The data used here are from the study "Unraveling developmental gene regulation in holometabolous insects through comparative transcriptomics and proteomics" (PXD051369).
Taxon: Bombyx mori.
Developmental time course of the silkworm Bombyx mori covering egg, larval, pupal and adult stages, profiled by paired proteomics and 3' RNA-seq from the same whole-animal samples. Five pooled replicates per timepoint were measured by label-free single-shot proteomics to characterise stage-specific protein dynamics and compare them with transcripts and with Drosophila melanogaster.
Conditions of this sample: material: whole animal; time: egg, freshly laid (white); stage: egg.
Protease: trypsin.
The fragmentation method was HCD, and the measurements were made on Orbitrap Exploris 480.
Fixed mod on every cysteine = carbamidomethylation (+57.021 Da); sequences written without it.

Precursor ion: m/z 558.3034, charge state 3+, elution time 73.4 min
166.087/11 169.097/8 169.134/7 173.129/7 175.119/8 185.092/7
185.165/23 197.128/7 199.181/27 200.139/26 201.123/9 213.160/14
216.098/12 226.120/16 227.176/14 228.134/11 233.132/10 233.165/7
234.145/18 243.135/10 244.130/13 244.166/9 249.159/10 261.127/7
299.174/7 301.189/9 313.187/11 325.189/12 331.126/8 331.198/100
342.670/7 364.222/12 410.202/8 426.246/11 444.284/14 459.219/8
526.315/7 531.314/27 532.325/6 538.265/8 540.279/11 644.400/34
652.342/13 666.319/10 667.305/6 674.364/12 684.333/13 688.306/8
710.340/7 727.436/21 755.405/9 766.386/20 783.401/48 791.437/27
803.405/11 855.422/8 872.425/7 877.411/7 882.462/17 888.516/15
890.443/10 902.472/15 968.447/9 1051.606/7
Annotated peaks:
b2: 216.098
int. PGA: 226.120
int. GAV: 228.134
y2: 234.145
y3-H2O: 313.187
int. VPGA: 325.189
b3: 331.126
y3: 331.198
y4: 444.284
b4: 459.219
y5: 531.314
b5-H2O: 540.279
y6: 644.400
y7-CH4SO: 727.436
a8: 755.405
b8: 783.401
y7: 791.437
b9: 882.462
Top candidate: TNDKVPGAVM[+15.9949]LSLPSK
Match probability: 99%
Other candidates: n/a
Modified residues: oxidation on M10
Formula: C72H125N19O24S
Mass error: +1.1 ppm
Bonds covered: 10 of 15
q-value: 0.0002
Protein: Uncharacterized protein (101744109, A0A8R1WIC9)
Position in protein: 56-71
Probable second peptide in the scan: VIVETFPPGR (2+, m/z 557.82): y1 175.119, b2 213.160, y4 426.246, y6 674.364, y7 803.405, y8 902.472